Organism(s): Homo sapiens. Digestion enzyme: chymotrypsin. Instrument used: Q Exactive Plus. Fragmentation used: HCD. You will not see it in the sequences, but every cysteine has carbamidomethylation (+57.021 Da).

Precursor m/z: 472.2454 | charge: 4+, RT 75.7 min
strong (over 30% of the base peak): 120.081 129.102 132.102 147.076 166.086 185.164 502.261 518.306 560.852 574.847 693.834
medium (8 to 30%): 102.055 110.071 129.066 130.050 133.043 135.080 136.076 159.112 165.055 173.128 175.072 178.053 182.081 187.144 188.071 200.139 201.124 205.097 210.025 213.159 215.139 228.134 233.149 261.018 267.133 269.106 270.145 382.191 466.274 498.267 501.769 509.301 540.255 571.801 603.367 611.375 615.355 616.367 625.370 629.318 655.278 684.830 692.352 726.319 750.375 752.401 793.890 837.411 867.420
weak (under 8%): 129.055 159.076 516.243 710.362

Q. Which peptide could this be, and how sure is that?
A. LVSSIEDFKDHIPRET
Estimated confidence: confident, 99%

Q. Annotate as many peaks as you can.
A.
102.055	y1-H2O+
110.071	imm(H)
120.081	imm(F)
147.076	internal SS-CO
173.128	internal SI-CO
175.072	internal SS
185.164	a2+
201.124	internal SI
213.159	b2+
498.267	y8++
501.769	b9-NH3++
502.261	y4+
571.801	y9++
615.355	y5+
629.318	y10++
684.830	y11-H2O++
693.834	y11++
750.375	y12++
752.401	y6+
793.890	y13++
837.411	y14++
867.420	y7+

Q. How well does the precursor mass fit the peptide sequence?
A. The error is -3.0 ppm, given a calculated m/z of 472.2468.

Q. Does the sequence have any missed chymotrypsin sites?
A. Cleavage was missed after L1 and F8, for a total of 2.